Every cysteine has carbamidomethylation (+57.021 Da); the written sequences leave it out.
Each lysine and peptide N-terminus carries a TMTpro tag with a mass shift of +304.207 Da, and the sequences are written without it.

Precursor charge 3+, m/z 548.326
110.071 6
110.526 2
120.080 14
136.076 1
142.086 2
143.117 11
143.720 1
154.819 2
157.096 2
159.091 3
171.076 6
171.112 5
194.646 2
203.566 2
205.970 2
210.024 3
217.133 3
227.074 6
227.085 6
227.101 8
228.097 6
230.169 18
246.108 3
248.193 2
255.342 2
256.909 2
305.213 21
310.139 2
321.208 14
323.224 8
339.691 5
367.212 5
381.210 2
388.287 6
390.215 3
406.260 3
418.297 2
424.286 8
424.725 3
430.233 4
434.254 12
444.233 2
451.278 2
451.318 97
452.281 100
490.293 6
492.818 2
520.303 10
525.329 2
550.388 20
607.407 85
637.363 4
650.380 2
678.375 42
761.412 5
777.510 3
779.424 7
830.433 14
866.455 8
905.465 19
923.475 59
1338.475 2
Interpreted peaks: 451.318 y1+ +K; 550.388 y2+ +V; 607.407 y3+ +G; 777.510 y5+ +GI; 452.281 b1+ +F; 678.375 b3+ +PE; 779.424 b4+ +T; 866.455 b5+ +S; 923.475 b6+ +G; 761.412 b4-H2O+; 905.465 b6-H2O+; 424.286 a1+; 650.380 a3+; 143.117 int. GI-CO; 157.096 int. GV; 171.112 int. GI; 227.101 int. PE; 228.097 int. TSG-H2O; 246.108 int. TSG; 120.080 immonium F; 305.213 cleaved tag
Sequence: FPETSGIGVK
Reliability: 0.99
Other contenders: none
Modified residues: only the fixed ones | Elemental formula: C63[13C]14H125N13[15N]4O21 | Theoretical neutral mass: 1641.9587 Da | Share of listed intensity explained: 74% | Bond coverage: 8 of 9 | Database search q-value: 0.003 | Observed mass: 1641.956 Da | Residues the ladder does not order: P2-E3

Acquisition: Proteolytic enzyme: trypsin. MS/MS acquired on Orbitrap Exploris 480. Fragments with a clear isotope pattern were recalculated as singly charged ions.